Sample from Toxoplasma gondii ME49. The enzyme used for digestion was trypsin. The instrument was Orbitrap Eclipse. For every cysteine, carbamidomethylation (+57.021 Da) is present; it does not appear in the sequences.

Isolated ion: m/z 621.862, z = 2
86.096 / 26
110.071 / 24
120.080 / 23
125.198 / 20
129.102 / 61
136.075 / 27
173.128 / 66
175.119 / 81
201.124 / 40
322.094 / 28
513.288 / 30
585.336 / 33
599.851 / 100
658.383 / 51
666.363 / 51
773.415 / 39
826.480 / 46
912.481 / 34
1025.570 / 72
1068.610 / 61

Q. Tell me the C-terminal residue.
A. Arginine [R].

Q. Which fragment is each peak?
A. y1 175.12, y5 658.38, y6 773.42, b2 201.12, b5 585.34, b7 826.48, b9 1068.61, y7-17 912.48, y8-17 1025.57, y8-17^2 513.29, a2 173.13, immonium L/I 86.10

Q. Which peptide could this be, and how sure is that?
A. TVIRDQLIER - near certain